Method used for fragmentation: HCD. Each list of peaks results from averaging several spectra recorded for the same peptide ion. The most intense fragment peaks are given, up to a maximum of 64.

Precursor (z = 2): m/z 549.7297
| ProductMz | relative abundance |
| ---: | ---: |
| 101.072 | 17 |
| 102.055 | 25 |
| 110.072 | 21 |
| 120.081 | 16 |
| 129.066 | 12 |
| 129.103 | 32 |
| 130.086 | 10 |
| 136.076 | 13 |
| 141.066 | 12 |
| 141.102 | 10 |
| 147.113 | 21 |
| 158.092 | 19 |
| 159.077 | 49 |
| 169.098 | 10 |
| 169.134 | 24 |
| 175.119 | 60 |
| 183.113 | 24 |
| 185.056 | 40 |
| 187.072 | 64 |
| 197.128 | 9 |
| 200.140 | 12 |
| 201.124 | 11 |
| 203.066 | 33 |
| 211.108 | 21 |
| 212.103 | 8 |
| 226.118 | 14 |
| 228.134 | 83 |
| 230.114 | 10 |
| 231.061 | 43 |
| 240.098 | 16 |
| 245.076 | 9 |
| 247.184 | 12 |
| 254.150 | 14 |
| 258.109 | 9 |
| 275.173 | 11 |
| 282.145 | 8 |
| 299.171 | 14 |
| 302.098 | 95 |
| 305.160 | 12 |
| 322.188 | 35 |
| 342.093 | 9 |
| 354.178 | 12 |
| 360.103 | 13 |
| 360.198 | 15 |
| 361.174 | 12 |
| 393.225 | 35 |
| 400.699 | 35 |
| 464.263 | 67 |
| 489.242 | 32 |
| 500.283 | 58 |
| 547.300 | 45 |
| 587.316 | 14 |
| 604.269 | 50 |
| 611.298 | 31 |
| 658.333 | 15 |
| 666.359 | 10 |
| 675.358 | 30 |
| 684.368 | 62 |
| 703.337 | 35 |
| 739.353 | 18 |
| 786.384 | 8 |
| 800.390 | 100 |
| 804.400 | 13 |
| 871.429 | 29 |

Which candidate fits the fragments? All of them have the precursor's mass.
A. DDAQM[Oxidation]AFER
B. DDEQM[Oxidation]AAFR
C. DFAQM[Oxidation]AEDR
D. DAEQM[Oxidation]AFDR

B

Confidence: secure, 99%
Matched peaks: y1 +R at 175.119, y2 +F at 322.188, y3 +A at 393.225, y4 +A at 464.263, y5 +M[Oxidation] at 611.298, y6 +Q at 739.353, b2 +DD at 231.061, b3 +E at 360.103, y1-NH3 at 158.092, y2-NH3 at 305.160, y5-CH4SO at 547.300, y6-CH4SO at 675.358, y7-CH4SO at 804.400, b3-H2O at 342.093, a2 at 203.066, Q immonium at 101.072, E immonium at 102.055, F immonium at 120.081